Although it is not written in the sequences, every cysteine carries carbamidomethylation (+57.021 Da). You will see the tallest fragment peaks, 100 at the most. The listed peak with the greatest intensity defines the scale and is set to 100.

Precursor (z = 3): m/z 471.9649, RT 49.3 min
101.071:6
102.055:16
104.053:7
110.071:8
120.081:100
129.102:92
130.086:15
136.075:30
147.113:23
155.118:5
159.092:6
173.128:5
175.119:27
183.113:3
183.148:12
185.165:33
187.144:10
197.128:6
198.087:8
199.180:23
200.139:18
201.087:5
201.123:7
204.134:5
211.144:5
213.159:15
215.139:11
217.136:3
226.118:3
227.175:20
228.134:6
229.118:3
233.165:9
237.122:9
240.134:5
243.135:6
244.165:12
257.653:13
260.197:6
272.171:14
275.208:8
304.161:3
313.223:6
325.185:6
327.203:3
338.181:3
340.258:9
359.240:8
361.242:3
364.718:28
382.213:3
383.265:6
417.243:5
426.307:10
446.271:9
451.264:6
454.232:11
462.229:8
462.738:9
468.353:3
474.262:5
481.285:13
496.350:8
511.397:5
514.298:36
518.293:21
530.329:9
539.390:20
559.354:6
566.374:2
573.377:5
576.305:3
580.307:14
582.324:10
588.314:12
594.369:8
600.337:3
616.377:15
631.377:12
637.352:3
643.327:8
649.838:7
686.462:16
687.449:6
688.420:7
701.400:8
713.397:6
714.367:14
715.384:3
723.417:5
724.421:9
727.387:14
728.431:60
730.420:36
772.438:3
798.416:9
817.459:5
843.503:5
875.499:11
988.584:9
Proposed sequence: AKLILFPLNEKK
Probability correct: 0.99
PTMs: none
Molecular formula: C68H116N16O16
Monoisotopic mass: 1412.8755 Da
Mass error: -1.9 ppm
Intensity explained: 42%
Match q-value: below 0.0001
Measured neutral mass: 1412.873 Da
Residues whose order the peaks leave open: A1-K2, N9-E10
Fragment assignments: 102.055 immonium E | 120.081 immonium F | 129.102 y1-18 | 130.086 y1-17 | 147.113 y1 | 183.113 b2-17 | 200.139 b2 | 275.208 y2 | 313.223 b3 | 325.185 PLN internal | 340.258 LIL internal | 364.718 y6^2 | 426.307 b4 | 454.232 PLNE internal | 468.353 KLIL internal | 511.397 a5 | 518.293 y4 | 539.390 b5 | 582.324 PLNEK internal | 631.377 y5 | 686.462 b6 | 728.431 y6 | 875.499 y7 | 988.584 y8

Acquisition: The biological material was derived from Nasonia vitripennis. Protease: trypsin. Source instrument: Q Exactive HF.